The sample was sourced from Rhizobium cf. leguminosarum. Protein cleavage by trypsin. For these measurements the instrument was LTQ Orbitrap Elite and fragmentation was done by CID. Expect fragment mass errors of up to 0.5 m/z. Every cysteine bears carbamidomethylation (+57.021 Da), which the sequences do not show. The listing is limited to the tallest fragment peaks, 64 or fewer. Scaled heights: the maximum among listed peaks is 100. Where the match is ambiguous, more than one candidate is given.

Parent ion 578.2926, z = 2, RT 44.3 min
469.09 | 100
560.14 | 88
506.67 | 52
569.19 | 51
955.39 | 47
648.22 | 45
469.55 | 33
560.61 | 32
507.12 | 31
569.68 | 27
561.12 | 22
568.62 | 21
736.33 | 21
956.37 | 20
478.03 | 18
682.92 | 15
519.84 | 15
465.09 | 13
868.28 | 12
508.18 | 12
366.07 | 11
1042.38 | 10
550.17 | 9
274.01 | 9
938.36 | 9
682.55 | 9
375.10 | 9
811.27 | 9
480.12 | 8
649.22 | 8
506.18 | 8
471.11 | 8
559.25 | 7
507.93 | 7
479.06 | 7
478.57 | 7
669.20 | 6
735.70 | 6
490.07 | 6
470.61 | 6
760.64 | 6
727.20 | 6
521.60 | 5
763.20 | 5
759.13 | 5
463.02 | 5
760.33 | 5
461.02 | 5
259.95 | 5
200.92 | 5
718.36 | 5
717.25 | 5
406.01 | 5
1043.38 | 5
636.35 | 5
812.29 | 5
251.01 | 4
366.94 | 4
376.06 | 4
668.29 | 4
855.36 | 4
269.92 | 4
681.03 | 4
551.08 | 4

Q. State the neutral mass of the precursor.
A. By the relation M = (m/z − 1.00728) × 2, M is 1154.571 Da.

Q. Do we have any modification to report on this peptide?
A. No, nothing to report.

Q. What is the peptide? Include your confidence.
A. LSSGYSWTVR
Posterior probability: 99%

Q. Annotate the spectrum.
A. 200.92: b2; 259.95: a3; 274.01: y2; 375.10: y3; 469.09: y8-H2O++; 478.03: y8++; 480.12: a5; 490.07: b5-H2O; 521.60: y9++; 569.19: parent-H2O++; 648.22: y5; 649.22: y5 isotope; 763.20: b7-H2O; 811.27: y6; 812.29: y6 isotope; 868.28: y7; 938.36: y8-NH3; 955.39: y8; 956.37: y8 isotope; 1042.38: y9; 1043.38: y9 isotope

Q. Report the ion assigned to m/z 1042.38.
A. m/z 1042.38 is assigned as y9, that is, the last 9 residues (SSGYSWTVR), charge 1+.

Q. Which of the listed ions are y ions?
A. y2, y3, y5, y6, y7, y8 and y9.

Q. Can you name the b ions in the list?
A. b2.